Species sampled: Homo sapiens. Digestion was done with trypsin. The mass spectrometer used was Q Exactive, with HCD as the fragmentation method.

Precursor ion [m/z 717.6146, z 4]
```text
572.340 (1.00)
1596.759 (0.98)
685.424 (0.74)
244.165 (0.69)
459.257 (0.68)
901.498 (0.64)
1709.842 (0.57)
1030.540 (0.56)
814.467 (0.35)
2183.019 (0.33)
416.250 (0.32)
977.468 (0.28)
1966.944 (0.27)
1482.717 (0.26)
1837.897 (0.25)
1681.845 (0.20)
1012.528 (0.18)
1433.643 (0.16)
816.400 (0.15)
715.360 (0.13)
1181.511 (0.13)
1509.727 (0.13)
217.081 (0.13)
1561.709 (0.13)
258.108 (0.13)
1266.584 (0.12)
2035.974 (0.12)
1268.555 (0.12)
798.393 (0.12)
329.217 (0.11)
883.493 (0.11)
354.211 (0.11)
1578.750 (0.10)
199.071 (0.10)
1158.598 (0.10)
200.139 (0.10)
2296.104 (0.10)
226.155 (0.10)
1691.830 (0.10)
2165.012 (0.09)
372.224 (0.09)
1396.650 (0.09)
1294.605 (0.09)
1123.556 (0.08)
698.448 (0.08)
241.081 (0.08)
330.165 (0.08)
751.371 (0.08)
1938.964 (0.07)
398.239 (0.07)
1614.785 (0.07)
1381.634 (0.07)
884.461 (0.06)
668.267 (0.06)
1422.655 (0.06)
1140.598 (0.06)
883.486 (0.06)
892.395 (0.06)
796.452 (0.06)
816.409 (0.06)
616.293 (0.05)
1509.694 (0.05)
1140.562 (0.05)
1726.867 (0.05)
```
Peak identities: nothing assigned
Best match: not identified
Observed mass: 2866.429 Da